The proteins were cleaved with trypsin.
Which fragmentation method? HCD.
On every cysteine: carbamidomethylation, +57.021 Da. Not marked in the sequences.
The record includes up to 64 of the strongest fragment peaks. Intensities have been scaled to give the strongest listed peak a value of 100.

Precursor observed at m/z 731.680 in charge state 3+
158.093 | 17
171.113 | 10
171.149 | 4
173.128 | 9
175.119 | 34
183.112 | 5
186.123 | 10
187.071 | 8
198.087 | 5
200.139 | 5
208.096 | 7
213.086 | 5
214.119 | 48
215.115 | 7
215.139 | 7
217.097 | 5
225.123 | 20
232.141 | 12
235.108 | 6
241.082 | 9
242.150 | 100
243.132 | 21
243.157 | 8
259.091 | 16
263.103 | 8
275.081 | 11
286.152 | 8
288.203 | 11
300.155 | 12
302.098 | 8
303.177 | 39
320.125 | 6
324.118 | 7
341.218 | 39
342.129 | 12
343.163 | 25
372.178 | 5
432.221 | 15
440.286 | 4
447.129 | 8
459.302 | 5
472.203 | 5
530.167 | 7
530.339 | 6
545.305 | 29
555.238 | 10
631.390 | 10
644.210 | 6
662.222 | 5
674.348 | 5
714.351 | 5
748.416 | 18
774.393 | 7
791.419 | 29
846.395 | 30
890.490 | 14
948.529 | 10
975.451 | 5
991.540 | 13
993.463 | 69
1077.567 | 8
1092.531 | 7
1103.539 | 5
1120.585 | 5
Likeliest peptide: LQVVNCN[Deamidated]GNTVFDGELEAGR
Confidence: 70%
Other candidates: LQVVNCNGN[Deamidated]TVFDGELEAGR 15%; LQVVN[Deamidated]CNGNTVFDGELEAGR 5%
Measured neutral mass: 2192.018 Da
Annotation, taking the likeliest candidate: 158.093: y1-17 | 175.119: y1 | 186.123: int(VN-28) | 187.071: int(GE) | 214.119: int(VN) | 215.115: y2-17 | 215.139: int(EL-28) | 225.123: b2-17 | 232.141: y2 | 235.108: int(FD-28) | 242.150: b2 | 243.132: int(EL) | 263.103: int(FD) | 275.081: int(NC) | 286.152: y3-17 | 300.155: int(GEL) | 302.098: int(DGE) | 303.177: y3 | 320.125: int(FDG) | 341.218: b3 | 372.178: int(ELE) | 432.221: y4 | 440.286: b4 | 447.129: int(NCN[Deamidated]G) | 545.305: y5 | 674.348: y6 | 846.395: y8 | 975.451: y9-18 | 993.463: y9 | 1092.531: y10